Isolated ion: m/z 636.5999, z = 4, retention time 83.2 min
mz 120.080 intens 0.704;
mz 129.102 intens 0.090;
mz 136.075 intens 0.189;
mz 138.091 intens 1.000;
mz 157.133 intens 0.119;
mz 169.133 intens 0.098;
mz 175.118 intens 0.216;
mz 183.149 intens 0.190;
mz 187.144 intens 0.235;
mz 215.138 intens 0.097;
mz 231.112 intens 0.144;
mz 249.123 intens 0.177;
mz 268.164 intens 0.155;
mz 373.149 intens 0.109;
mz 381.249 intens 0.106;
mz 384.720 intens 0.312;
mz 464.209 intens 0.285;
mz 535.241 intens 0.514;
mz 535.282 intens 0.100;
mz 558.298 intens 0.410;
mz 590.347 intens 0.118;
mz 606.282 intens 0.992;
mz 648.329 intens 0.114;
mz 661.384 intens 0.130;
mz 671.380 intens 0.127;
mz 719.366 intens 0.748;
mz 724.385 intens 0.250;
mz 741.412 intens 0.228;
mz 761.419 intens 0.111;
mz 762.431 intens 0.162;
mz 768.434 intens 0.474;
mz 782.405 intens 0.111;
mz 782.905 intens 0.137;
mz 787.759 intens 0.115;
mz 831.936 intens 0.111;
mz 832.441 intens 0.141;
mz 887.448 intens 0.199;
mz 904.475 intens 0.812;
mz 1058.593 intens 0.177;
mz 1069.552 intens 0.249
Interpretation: unidentified
Precursor neutral mass: 2542.370 Da

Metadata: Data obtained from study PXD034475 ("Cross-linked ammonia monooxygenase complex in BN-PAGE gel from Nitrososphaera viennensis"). Sample origin: Nitrososphaera viennensis EN76. Recorded for this sample: strain: EN76; material: membrane protein complex (ammonia monooxygenase band); treatment: DSSO cross-linking; medium: freshwater medium with ammonium chloride and pyruvate, continuous culture; extract: DDM membrane extract, BN-PAGE band 7. Digestion protease: trypsin. Fragmentation: HCD; instrument: Q Exactive HF.